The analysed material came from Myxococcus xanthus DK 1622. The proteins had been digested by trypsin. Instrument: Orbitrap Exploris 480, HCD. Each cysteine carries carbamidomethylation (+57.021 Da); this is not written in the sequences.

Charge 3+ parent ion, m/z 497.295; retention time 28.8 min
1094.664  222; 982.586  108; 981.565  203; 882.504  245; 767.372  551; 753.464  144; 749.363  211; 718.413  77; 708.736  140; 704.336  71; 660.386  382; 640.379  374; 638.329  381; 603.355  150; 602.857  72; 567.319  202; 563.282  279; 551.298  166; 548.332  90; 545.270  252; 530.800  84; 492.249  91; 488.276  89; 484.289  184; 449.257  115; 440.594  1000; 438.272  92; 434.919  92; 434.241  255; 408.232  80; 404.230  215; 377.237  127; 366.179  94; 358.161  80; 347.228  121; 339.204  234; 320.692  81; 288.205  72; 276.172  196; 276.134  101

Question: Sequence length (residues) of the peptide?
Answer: It contains 14 residues.

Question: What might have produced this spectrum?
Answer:
- AVPQLVEIGVHSLK	0.99

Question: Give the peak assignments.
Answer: 320.69 y6 2+, 339.20 int PQL, 347.23 y3, 377.24 y7 2+, 438.27 int VPQL, 440.59 y12 3+, 484.29 y4, 602.86 y11-H2O 2+, 603.36 y11-NH3 2+, 640.38 y6, 660.39 y12 2+, 753.46 y7, 882.50 y8, 981.57 y9, 1094.66 y10